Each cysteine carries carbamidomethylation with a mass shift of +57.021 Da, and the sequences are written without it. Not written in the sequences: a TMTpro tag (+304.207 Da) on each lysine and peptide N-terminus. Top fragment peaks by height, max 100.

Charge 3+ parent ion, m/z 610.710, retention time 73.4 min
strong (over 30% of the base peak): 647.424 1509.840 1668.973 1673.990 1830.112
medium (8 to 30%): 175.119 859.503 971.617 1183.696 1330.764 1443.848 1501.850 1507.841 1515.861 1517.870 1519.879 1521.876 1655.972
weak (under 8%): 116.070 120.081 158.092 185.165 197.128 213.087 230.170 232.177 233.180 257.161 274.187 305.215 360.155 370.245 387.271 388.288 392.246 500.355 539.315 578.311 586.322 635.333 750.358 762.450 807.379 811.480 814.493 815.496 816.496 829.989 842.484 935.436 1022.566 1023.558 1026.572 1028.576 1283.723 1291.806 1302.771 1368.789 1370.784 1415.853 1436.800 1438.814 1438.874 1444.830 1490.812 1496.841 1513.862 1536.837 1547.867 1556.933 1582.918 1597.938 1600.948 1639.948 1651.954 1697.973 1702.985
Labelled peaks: 120.081 [imm. F]; 158.092 [y1-NH3]; 175.119 [y1]; 257.161 [y2-NH3]; 274.187 [y2]; 305.215 [tag ion]; 360.155 [int PDF]; 370.245 [y3-NH3]; 387.271 [y3]; 392.246 [b1]; 500.355 [y4]; 539.315 [b2]; 586.322 [int PDFIL]; 647.424 [y5]; 762.450 [y6]; 842.484 [y7-NH3]; 859.503 [y7]; 971.617 [b3]; 1183.696 [b5]; 1291.806 [y8]; 1302.771 [a6]; 1330.764 [b6]; 1415.853 [a7]; 1438.874 [y9]; 1443.848 [b7]; 1556.933 [b8]; 1830.112 [prec]
Ranked matches:
1) SFKPDFILVR, probability 99%
Elemental formula: C75[13C]14H142N16[15N]4O20
Calculated mass: 1829.1060 Da
Matched intensity: 35%
Bonds covered: 9 of 9
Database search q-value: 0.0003
From protein: Synapsin-3 (Syn3, O70441)
Location: 155-164
Measured neutral mass: 1829.108 Da
Stretches of unproven order: none

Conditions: Taxon: Rattus norvegicus. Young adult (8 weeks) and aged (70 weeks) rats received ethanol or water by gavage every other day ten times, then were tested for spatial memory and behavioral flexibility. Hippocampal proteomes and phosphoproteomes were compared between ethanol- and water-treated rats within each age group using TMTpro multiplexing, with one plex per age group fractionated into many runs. Sample details: material: hippocampus; time: young adult (8 weeks old at start); tmt mix: ethanol gavage and water gavage rats; fraction: 20. Proteins were subjected to digestion with trypsin. Source instrument: Q Exactive HF.